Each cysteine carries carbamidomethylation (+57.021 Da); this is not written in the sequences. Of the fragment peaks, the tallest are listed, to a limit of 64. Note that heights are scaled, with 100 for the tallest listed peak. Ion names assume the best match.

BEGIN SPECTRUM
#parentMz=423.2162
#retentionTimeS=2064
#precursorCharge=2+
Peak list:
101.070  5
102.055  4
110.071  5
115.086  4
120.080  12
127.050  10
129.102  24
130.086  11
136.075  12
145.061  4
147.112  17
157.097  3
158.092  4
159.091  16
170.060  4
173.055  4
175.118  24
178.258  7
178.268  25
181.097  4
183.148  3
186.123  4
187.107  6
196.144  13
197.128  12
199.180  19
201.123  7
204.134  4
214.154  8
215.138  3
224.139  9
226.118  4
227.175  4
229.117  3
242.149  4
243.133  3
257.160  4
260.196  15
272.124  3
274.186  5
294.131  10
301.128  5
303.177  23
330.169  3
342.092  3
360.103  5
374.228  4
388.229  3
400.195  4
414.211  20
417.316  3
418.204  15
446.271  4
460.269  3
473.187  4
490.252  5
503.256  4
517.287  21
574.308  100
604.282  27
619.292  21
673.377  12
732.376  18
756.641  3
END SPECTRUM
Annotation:
y_1 175.118
y_2 274.186
y_3 460.269
y_4 517.287
y_5 574.308
y_6 673.377
b_2 173.055
b_3 272.124
y_1-NH3 158.092
y_2-NH3 257.160
a_2 145.061
precursor-H2O^2 414.211
GGW internal 301.128
VGGW internal 400.195
immonium W 159.091
Peptide candidates:
#1 GDVGGWVR 0.99
Mods: none | Elemental formula: C37H56N12O11 | Error: -1.5 ppm | Bonds covered: 6 of 7 | Order not shown by the fragments: G1-D2

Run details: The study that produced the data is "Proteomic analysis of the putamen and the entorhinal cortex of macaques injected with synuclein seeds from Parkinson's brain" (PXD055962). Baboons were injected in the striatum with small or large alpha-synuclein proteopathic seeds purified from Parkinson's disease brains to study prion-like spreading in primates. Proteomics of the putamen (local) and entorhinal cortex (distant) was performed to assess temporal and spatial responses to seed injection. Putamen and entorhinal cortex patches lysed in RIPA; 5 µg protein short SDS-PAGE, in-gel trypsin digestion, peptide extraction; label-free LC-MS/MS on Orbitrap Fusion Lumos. Sample conditions: organism: Papio (baboon). Peptides were produced with trypsin as the protease. The fragmentation method was HCD, and the measurements were made on Orbitrap Fusion Lumos.